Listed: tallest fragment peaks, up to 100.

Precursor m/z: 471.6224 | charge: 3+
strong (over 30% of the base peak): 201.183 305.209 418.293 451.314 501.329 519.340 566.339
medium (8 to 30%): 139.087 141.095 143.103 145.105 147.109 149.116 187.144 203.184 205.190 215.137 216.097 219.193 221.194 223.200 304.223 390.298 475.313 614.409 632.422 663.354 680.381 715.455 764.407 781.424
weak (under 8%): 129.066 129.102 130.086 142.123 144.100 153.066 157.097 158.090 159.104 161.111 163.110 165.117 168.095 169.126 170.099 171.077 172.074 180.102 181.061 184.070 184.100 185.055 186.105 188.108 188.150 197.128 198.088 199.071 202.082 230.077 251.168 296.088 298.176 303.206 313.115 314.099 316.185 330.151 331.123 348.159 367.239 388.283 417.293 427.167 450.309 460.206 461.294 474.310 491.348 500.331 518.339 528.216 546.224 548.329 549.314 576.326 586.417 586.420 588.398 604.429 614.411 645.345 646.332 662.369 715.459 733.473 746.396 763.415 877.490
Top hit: [+304.2054]-ITITNDK[+304.2054] (confidence 0.65); else [+304.2054]-ITLTNDK[+304.2054] (confidence 0.35)
Ions assigned, assuming the first: 501.329: b2-H2O, 418.293: b1, 519.340: b2, 305.209: tag ion, 451.314: y1, 566.339: y2, 187.144: int(TI-CO), 680.381: y3, 632.422: b3, 390.298: a1, 663.354: y3-NH3, 781.424: y4, 215.137: int(TI), 764.407: y4-NH3, 216.097: int(TN), 331.123: int(TND), 604.429: a3, 298.176: int(TIT-H2O), 491.348: a2, 230.077: int(ND), 197.128: int(TI-H2O), 733.473: b4, 316.185: int(TIT), 548.329: y2-H2O, 763.415: y4-H2O, 715.459: b4-H2O, 202.082: int(ND-CO), 614.411: b3-H2O, 662.369: y3-H2O, 549.314: y2-NH3, 877.490: y5-NH3

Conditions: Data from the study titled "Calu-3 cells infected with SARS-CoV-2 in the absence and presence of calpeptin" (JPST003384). Species of origin: Homo sapiens. Sample details: strain: Calu-3; material: cells. The protease used was trypsin. Note that the instrument was TripleTOF 5600.